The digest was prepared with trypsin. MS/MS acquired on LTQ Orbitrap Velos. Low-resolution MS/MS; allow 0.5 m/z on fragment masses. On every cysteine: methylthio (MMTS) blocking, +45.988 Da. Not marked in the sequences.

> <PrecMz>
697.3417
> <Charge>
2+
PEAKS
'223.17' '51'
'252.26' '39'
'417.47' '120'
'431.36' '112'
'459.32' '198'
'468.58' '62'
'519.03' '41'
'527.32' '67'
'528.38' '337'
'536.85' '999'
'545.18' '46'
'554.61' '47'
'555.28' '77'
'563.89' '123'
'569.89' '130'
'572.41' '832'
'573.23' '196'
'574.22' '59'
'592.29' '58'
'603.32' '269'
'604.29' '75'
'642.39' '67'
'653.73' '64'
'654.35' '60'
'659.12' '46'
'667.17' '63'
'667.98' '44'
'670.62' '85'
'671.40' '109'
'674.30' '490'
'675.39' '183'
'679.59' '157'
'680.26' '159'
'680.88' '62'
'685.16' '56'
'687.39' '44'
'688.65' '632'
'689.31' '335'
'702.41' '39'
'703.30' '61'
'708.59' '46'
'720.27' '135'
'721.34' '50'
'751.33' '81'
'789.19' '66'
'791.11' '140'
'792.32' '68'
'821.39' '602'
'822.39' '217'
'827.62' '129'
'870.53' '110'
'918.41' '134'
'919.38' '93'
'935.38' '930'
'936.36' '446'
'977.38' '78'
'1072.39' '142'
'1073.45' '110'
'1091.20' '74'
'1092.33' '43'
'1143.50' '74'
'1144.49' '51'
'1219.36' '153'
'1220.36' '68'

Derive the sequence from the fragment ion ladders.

Precursor at m/z 697.3417 and 2+, hence neutral mass 1392.669 Da.

Reading from the C-terminal end, the y series starts at water plus a proton (19.018):
y? 417.47: +398.45 = a stretch of undetermined residues
y? 603.32: +185.85 = W
y? 674.30: +70.98 = A
y? 821.39: +147.09 = F
y? 935.38: +113.99 = N
y? 1072.39: +137.01 = H
y? 1143.50: +71.11 = A
Delta (MH+ - last y): 250.18 = possibly C(+45.99) + T, or H + L/I, or S + Y (order not shown)

b fragments, read from the N-terminus, starting with one proton (1.007):
b? 459.32: +458.31 = a stretch of undetermined residues
b? 720.27: +260.95 = possibly F + N, or M(+15.99) + N (order not shown)
b? 791.11: +70.84 = A
b? 977.38: +186.27 = W
b? 1219.36: +241.98 = possibly E + L/I, or K/Q + N (order not shown)
Gap between the last b ion and the whole peptide (MH+, less water): 156.31 = R

Result: <gap 250.18>AHNFAW<gap 241.98>R, incomplete where a mass is shown.

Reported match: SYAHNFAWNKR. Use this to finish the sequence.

Gap 250.18 -> SY (250.095)
Gap 241.98 -> NK (242.138)
Peptide mass: 1392.669 Da (calculated).

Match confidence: 99%
Peak assignments:
536.85  y8 2+
935.38  y7
572.41  y9 2+
688.65  prec-H2O 2+
821.39  y6
674.30  y5
936.36  y7 iso1
689.31  prec-NH3 2+
603.32  y4
822.39  y6 iso1
459.32  b4
675.39  y5 iso1
1219.36  b10
1072.39  y8
791.11  b7
720.27  b6
918.41  y7-NH3
417.47  y3
919.38  y7-NH3 iso1
977.38  b8
555.28  b5-H2O
604.29  y4 iso1
1143.50  y9
1220.36  b10 iso1
653.73  y10 2+
703.30  b6-NH3
223.17  a2
1144.49  y9 iso1
721.34  b6 iso1
545.18  a5
702.41  b6-H2O